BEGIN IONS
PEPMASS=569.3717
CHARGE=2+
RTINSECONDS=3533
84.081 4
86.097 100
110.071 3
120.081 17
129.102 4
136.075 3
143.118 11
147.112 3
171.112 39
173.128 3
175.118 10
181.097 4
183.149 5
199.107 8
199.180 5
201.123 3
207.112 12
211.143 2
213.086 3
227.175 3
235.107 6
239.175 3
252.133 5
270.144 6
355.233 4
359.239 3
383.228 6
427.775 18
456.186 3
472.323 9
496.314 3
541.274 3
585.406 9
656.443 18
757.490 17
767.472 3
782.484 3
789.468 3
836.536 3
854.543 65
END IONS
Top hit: VAIPTAIILAR
Match probability: 99%
Next best: none
Chemical formula: C53H96N14O13 | Theoretical neutral mass: 1136.7281 Da | Error: +0.6 ppm | Intensity explained: 81% | Cleavages seen: 8 of 10 | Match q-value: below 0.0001 | Protein: CDP-diacylglycerol--glycerol-3-phosphate 3-phosphatidyltransferase (PTTT1_LOCUS1565, A0A8J9WYI0) | Taxon: Phaeodactylum tricornutum | Order not fixed by the main ion series: V1-A2, L9-A10
Fragment matches:
86.097 → imm. L/I
143.118 → a2
171.112 → b2
175.118 → y1
181.097 → int. PT-H2O
183.149 → int. IP-CO
199.107 → int. PT
199.180 → int. II-CO
211.143 → int. IP
227.175 → int. II
252.133 → int. PTA-H2O
270.144 → int. PTA
359.239 → y3
383.228 → int. AIPT
427.775 → y8^2
472.323 → y4
496.314 → int. PTAII
585.406 → y5
656.443 → y6
757.490 → y7
836.536 → y8-H2O
854.543 → y8

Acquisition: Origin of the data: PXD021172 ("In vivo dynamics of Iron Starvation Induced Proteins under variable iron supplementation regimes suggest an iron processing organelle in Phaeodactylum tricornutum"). Material from Phaeodactylum tricornutum was analysed. Conditions of this sample: material: cells. Digestion protease: trypsin. Mass spectrometer used: Q Exactive Plus.